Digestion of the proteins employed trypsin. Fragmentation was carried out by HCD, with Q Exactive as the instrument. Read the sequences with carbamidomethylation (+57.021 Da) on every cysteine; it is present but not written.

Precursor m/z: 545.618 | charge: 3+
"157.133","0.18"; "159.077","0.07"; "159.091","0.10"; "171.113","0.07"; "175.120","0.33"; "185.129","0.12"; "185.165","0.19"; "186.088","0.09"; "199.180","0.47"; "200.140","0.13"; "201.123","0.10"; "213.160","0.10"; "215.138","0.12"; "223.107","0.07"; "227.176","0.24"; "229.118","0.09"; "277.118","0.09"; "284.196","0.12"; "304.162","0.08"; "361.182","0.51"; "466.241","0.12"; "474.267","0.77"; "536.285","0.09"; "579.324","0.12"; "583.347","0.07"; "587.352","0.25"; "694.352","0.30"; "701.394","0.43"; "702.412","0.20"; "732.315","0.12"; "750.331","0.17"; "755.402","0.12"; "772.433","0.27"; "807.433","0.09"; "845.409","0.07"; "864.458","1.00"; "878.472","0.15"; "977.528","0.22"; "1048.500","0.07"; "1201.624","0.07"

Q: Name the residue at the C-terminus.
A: Arginine, symbol R.

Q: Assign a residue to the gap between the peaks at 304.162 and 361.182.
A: The residue matching the gap of 57.020 is glycine (G), residue mass 57.021.

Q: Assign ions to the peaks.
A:
| m/z | ion |
|---|---|
| 175.120 | y1 |
| 304.162 | y2 |
| 361.182 | y3 |
| 474.267 | y4 |
| 587.352 | y5 |
| 701.394 | y6 |
| 772.433 | y7 |
| 185.129 | b2 |
| 750.331 | b7 |
| 1048.500 | b10 |
| 755.402 | y7-NH3 |
| 732.315 | b7-H2O |
| 845.409 | b8-H2O |
| 157.133 | a2 |
| 159.077 | internal AS |
| 171.113 | internal IG |
| 186.088 | internal AN |
| 199.180 | internal LI-CO |
| 227.176 | internal LI |
| 284.196 | internal LIG |

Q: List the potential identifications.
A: {"IASYGEELANLIGER": 0.99}

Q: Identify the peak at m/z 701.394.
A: The peak at m/z 701.394 is the ion y6, which here means the last 6 residues (NLIGER), charge 1+.

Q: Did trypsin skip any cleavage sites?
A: Missed sites: 0.

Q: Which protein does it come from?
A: Peptidoglycan associated lipoprotein (pal, O67903), residues 176 to 190.